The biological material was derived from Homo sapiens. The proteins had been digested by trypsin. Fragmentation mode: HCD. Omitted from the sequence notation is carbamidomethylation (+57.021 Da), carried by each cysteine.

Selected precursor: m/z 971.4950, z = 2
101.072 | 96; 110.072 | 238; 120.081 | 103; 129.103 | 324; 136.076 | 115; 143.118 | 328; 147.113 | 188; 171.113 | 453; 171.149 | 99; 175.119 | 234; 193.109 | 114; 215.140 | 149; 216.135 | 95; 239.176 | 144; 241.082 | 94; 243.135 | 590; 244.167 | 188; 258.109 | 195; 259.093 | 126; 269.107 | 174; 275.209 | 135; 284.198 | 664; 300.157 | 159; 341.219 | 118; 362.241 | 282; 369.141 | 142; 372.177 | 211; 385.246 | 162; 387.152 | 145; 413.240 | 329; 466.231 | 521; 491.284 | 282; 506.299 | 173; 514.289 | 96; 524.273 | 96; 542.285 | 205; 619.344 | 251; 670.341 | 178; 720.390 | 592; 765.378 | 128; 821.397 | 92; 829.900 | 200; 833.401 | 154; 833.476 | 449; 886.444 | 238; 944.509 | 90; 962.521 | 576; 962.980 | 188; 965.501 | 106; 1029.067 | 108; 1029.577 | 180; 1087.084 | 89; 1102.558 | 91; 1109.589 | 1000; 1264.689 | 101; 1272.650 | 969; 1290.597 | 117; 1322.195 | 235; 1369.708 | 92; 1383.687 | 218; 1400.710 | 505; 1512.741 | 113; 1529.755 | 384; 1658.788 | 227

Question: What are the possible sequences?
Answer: {"GLLEEQYFELTQESKK": "very strong"}

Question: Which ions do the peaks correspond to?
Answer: 101.072 is imm. Q; 120.081 is imm. F; 129.103 is y1-H2O+; 136.076 is imm. Y; 143.118 is a2+; 147.113 is y1+; 171.113 is b2+; 215.140 is internal-LT; 216.135 is internal-SK; 241.082 is internal-EE-H2O; 243.135 is internal-LE; 258.109 is internal-EQ; 259.093 is internal-EE; 275.209 is y2+; 284.198 is b3+; 362.241 is y3+; 369.141 is internal-EEQ-H2O; 372.177 is internal-LEE; 385.246 is a4+; 387.152 is internal-EEQ; 413.240 is b4+; 491.284 is y4+; 514.289 is a5+; 524.273 is b5-H2O+; 542.285 is b5+; 619.344 is y5+; 670.341 is b6+; 720.390 is y6+; 765.378 is y12++; 829.900 is y13++; 833.401 is b7+; 833.476 is y7+; 886.444 is y14++; 944.509 is y8-H2O+; 962.521 is y8+; 962.980 is p-NH3++; 1109.589 is y9+; 1272.650 is y10+; 1383.687 is y11-NH3+; 1400.710 is y11+; 1529.755 is y12+; 1658.788 is y13+

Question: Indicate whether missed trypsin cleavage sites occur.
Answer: Total missed: 1 (after K15).

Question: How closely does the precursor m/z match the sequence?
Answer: Theoretical m/z = 971.4938, thus error = +1.2 ppm.

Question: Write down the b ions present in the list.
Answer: b2, b3, b4, b5, b6 and b7.

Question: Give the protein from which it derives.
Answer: Rho-associated protein kinase 1 (ROCK1, Q13464), residues 907 to 922.